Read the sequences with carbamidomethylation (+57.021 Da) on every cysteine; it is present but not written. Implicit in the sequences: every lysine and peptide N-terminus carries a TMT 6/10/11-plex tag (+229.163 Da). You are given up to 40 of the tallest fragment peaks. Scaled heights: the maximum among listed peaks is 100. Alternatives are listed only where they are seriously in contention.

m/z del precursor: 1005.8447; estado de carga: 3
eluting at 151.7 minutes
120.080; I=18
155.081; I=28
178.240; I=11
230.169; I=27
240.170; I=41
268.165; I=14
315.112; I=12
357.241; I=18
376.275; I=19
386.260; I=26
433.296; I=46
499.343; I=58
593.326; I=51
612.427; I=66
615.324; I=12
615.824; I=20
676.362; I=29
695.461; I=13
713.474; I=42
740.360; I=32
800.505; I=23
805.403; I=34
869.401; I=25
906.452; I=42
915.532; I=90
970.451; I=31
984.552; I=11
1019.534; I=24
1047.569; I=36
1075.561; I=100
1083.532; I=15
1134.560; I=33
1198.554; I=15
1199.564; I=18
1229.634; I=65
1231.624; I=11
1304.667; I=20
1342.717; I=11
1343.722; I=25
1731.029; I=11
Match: GVILTSDCPGIFSAGLDLTEM(ox)CGK [99%]
Modified residues: oxidation on M21
Precursor error: -1.5 ppm
Explained intensity: 87%
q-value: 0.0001
Fragment matches: 120.08 [Imm-F], 155.08 [internal-PG], 230.17 [whole tag], 268.17 [internal-PGI], 315.11 [internal-CPG], 376.28 [y1], 386.26 [b2], 433.30 [y2], 499.34 [b3], 593.33 [y3], 612.43 [b4], 676.36 [y4-CH4SO], 695.46 [b5-H2O], 713.47 [b5], 740.36 [y4], 800.51 [b6], 805.40 [y5-CH4SO], 869.40 [y5], 906.45 [y6-CH4SO], 915.53 [b7], 970.45 [y6], 1019.53 [y7-CH4SO], 1047.57 [a8], 1075.56 [b8], 1083.53 [y7], 1134.56 [y8-CH4SO], 1198.55 [y8], 1199.56 [y8 isotope], 1229.63 [b10], 1304.67 [y10-CH4SO], 1342.72 [b11]

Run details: Species: Felis catus. The study profiles metabolic reprogramming in the kidneys of domestic cats with spontaneous chronic kidney disease, comparing healthy controls, early-stage (IRIS 1/2) and late-stage (IRIS 3/4) CKD. Renal cortex and medulla proteomes were measured with TMT 6-plex multiplexing, with pooled reference channels in every set, alongside serum metabolomics and tissue RNA-seq. Conditions of this sample: material: kidney cortex. The protease used was trypsin. These spectra were measured on Orbitrap Fusion Lumos.